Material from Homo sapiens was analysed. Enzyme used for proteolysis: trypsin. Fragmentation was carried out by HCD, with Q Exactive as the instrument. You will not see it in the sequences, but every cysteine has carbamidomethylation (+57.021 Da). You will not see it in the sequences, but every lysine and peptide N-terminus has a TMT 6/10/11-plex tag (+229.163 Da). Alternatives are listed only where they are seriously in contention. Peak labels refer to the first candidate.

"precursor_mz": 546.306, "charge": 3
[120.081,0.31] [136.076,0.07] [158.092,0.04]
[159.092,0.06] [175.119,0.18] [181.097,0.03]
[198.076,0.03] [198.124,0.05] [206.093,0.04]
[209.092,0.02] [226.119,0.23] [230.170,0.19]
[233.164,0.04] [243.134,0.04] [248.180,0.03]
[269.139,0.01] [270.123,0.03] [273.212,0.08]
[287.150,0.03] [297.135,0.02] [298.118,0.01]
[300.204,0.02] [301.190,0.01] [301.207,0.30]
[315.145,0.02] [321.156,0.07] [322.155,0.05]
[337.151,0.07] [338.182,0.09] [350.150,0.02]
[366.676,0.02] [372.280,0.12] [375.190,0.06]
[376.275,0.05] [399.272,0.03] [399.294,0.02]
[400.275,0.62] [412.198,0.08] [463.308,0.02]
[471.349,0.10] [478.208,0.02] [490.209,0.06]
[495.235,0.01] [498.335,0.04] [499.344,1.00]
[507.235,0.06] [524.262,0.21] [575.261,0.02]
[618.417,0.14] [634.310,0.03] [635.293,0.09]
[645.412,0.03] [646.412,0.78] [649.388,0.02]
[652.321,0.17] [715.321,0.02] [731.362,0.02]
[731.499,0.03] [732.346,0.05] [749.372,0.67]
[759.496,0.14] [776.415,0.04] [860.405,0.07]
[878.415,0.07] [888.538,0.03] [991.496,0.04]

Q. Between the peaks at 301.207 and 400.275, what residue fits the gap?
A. Observed difference: 99.068. Matching residue: valine (V). Residue mass: 99.068.

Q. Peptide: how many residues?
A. Number of residues: 11.

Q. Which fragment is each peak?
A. 120.081 is immonium F, 136.076 is immonium Y, 158.092 is y1-NH3, 159.092 is immonium W, 175.119 is y1, 198.124 is PQ-CO internal, 226.119 is PQ internal, 230.170 is cleaved tag, 243.134 is LE internal, 273.212 is a1, 287.150 is QW-CO internal, 301.207 is b1, 315.145 is QW internal, 321.156 is y2-NH3, 322.155 is WY-CO internal, 338.182 is y2, 350.150 is WY internal, 366.676 is y5-NH3 2+, 372.280 is a2, 375.190 is y5 2+, 400.275 is b2, 412.198 is PQW internal, 471.349 is a3, 478.208 is QWY internal, 499.344 is b3, 507.235 is y3-NH3, 524.262 is y3, 575.261 is PQWY internal, 618.417 is a4, 634.310 is y4-H2O, 635.293 is y4-NH3, 646.412 is b4, 652.321 is y4, 731.499 is a5, 732.346 is y5-NH3, 749.372 is y5, 759.496 is b5, 860.405 is y6-H2O, 878.415 is y6, 888.538 is b6, 991.496 is y7

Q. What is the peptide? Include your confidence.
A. AVVFLEPQWYR (confidence 99%)

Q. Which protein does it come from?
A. Low affinity immunoglobulin gamma Fc region receptor III-A (FCGR3A, P08637), residues 26 to 36.